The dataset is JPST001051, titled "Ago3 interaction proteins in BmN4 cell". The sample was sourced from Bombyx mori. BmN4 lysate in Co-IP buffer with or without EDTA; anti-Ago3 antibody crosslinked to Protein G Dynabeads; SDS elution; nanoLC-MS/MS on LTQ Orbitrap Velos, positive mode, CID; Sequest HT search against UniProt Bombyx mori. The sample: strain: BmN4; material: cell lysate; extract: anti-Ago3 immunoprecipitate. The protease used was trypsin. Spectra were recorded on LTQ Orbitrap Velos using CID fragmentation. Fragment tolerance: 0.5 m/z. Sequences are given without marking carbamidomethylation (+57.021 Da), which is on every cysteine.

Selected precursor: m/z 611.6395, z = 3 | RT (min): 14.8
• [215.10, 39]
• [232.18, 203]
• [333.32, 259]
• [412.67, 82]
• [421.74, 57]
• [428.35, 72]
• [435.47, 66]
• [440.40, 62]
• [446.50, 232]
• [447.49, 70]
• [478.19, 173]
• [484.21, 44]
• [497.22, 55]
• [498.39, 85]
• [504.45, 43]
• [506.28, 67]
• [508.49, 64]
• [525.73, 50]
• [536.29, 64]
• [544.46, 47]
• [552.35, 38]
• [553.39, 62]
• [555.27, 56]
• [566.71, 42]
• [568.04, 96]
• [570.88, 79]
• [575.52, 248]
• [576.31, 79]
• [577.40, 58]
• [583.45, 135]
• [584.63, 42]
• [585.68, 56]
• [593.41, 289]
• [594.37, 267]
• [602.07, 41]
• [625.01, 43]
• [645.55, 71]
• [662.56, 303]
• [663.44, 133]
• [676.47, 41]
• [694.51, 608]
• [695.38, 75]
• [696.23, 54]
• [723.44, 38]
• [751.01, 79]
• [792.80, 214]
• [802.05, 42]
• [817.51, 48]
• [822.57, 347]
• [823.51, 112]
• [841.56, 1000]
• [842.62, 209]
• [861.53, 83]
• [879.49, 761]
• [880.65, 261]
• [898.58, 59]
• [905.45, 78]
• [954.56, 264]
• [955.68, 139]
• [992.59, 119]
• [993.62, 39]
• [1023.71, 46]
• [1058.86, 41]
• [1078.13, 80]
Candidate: IHADGTVFIGCSELTGR (secure)
Mods: only the fixed ones; Formula: C78H125N23O26S; Mass error: +4.4 ppm; Cleavages seen: 8 of 16; From protein: Methylosome protein 50 (A0A8R2AGF2); Location: 35-51; Protein's organism: Bombyx mori; Neutral mass: 1831.897 Da; Residues the ladder does not order: I1-F8, G16-R17
Annotated peaks:
- y2, 232.18
- y3, 333.32
- b8-H2O++, 412.67
- y4-H2O, 428.35
- y8++, 440.40
- y4, 446.50
- y4 isotope, 447.49
- b9++, 478.19
- y5, 575.52
- y6, 662.56
- y6 isotope, 663.44
- b7-H2O, 676.47
- b7 or b13++, 694.51
- b14++, 751.01
- y7, 822.57
- y7 isotope, 823.51
- b8, 841.56
- b8 isotope, 842.62
- y8-H2O, 861.53
- y8, 879.49
- y8 isotope, 880.65
- b9, 954.56
- b9 isotope, 955.68
- y9, 992.59